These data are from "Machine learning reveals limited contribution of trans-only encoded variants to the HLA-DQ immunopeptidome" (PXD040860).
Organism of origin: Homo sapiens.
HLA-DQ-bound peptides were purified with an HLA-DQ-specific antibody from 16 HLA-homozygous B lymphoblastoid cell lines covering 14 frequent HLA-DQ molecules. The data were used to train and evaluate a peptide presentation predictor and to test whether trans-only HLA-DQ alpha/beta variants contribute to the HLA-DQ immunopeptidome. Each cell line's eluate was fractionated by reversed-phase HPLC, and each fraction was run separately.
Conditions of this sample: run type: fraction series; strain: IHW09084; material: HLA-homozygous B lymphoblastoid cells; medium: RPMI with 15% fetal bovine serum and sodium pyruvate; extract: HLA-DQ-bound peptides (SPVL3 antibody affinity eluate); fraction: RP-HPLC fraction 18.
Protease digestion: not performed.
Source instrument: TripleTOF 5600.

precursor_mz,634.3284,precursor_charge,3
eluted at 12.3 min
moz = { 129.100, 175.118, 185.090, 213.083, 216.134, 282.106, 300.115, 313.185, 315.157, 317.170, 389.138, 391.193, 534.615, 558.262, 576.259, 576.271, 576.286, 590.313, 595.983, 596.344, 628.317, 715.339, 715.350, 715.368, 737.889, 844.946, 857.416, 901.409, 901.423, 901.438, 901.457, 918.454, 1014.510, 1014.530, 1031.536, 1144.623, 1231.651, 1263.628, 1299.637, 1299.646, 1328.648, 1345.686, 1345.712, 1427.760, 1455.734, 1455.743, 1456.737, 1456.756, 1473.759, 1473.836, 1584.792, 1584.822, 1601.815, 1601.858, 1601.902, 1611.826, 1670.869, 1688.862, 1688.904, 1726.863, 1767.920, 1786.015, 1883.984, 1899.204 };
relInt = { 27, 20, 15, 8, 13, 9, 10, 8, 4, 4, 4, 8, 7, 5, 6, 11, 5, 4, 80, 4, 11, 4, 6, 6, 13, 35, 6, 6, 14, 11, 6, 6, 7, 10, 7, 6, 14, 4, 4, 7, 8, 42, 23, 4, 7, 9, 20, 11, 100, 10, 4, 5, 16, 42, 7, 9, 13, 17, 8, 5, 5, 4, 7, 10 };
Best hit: DPSKQNSLLWRANTDR (firm, 99%)
Monoisotopic mass: 1899.9551 Da
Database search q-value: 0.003
Source protein: Lymphotoxin-alpha (LTA, P01374)
Location: 70-85
Taxon: Homo sapiens
Order not shown by the fragments: W10-R11, A12-N13
Identified fragments:
175.118  y1
185.090  a2
213.083  b2
216.134  internal-SK
282.106  b3-H2O
300.115  b3
313.185  internal-PSK
391.193  y3
558.262  y5-H2O
576.271  y5
576.286  b10-H2O 2+
595.983  y15 3+
628.317  parent-H2O 3+
715.350  y6-NH3
844.946  y14 2+
901.423  y7-NH3
918.454  y7
1014.510  y8-NH3
1031.536  y8
1144.623  y9
1231.651  y10
1328.648  y11-NH3
1345.686  y11
1455.743  y12-H2O
1456.737  y12-NH3
1456.756  y12-H2O 13C
1473.759  y12
1584.822  y13-NH3
1601.858  y13
1611.826  b14
1670.869  y14-H2O
1688.862  y14
1726.863  b15
1767.920  y15-H2O